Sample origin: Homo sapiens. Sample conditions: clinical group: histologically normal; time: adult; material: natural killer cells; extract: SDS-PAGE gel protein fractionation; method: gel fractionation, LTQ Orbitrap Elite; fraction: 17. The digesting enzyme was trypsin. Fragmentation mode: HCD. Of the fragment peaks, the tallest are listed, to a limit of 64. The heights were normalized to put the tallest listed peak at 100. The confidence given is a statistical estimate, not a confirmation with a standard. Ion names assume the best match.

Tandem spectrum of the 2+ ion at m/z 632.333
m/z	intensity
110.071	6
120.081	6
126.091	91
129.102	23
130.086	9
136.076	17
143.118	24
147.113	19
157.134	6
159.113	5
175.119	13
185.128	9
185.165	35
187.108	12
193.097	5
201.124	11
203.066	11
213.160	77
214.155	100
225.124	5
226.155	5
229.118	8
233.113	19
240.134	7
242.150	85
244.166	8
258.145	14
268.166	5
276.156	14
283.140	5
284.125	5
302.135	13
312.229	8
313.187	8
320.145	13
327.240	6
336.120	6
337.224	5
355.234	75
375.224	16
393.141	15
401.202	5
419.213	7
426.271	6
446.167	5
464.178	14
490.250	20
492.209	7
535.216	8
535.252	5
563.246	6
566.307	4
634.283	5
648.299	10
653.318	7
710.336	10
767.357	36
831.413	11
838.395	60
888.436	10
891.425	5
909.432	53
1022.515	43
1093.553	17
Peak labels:
147.113,y1 +K
276.156,y2 +E
375.224,y3 +V
490.250,y4 +D
653.318,y5 +Y
710.336,y6 +G
767.357,y7 +G
838.395,y8 +A
909.432,y9 +A
1022.515,y10 +L
1093.553,y11 +A
242.150,b2 +(ac)-KA
355.234,b3 +L
426.271,b4 +A
129.102,y1-H2O
130.086,y1-NH3
258.145,y2-H2O
891.425,y9-H2O
225.124,b2-NH3
337.224,b3-H2O
143.118,a1
214.155,a2
327.240,a3
157.134,AL-CO internal
185.128,AL internal
201.124,VE-CO internal
229.118,VE internal
313.187,LAAG internal
336.120,GYD internal
393.141,GGYD internal
136.076,Y immonium
What it could be:
1. (ac)-KALAAGGYDVEK (95%)
Intensity explained: 62%
Backbone bonds with an ion: 11 of 11
From protein: Histone H1.5 (H1-5, P16401)
Location: 67-78
Neutral mass: 1262.651 Da